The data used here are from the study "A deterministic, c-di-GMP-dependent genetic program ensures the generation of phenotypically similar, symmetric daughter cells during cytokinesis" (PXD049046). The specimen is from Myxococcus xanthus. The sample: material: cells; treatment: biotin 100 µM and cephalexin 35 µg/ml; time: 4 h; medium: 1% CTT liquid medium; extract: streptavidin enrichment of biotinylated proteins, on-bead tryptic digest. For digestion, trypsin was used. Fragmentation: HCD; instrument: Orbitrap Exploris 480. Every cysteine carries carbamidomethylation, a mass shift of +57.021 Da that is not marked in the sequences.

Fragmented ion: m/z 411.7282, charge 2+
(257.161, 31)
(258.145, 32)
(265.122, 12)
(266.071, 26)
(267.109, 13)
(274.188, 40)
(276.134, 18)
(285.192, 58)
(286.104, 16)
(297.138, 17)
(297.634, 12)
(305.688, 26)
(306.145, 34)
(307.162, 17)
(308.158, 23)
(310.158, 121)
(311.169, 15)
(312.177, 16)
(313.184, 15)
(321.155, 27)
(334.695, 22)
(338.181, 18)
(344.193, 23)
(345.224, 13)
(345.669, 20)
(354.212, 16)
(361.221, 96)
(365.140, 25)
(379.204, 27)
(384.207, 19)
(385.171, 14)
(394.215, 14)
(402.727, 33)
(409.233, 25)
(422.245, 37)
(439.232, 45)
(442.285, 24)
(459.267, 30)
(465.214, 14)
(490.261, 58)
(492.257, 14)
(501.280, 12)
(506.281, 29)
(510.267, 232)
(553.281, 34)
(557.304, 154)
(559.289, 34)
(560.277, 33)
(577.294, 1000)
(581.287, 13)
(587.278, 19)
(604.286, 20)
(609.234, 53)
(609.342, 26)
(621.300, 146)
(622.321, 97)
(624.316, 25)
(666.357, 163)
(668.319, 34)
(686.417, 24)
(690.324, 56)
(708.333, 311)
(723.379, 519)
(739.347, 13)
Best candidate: VTYNVAR
Conf.: 75%
Precursor neutral mass: 821.442 Da
Fragment assignments:
- 345.224: y3
- 459.267: y4
- 559.289: b5-H2O
- 560.277: b5-NH3
- 577.294: b5
- 723.379: y6